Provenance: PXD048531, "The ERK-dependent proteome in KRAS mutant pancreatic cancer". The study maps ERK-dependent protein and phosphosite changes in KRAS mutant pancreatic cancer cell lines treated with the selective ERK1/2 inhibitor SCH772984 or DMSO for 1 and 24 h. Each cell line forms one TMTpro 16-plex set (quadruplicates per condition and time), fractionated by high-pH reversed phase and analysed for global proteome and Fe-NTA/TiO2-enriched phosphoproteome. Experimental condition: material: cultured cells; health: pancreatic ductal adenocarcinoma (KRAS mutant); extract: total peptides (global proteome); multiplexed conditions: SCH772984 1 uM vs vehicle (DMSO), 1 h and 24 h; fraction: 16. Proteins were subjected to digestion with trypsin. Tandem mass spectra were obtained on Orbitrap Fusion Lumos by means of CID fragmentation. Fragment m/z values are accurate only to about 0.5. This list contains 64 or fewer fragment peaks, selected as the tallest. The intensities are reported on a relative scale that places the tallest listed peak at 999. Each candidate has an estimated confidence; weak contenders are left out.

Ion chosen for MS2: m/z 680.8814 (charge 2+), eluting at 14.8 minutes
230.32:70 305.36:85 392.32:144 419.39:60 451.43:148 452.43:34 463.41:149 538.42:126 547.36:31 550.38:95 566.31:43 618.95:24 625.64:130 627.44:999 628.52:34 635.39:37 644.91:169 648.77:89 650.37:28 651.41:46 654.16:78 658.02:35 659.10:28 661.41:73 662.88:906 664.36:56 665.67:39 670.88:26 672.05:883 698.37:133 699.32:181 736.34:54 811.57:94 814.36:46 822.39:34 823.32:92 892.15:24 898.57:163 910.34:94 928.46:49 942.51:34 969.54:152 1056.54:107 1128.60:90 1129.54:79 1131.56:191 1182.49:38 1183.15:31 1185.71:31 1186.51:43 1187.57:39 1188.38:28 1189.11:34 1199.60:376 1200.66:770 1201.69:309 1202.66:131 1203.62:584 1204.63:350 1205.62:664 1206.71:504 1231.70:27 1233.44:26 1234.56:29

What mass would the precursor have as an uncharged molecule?
In daltons, 1359.748, from (m/z − 1.00728) × 2.

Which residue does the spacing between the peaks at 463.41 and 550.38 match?
Peak-to-peak difference 86.97; matches serine (S), residue mass 87.03.

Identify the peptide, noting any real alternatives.
(tmtpro)-SASEGSSK(tmtpro)
Confidence: 99%

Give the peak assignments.
392.32 [b1]; 451.43 [y1]; 452.43 [y1 isotope]; 463.41 [b2]; 538.42 [y2]; 550.38 [b3]; 625.64 [y3]; 651.41 [a4]; 661.41 [b4-H2O]; 672.05 [precursor-H2O++]; 736.34 [b5]; 811.57 [y5]; 898.57 [y6]; 969.54 [y7]

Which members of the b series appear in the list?
b1, b2, b3 and b5.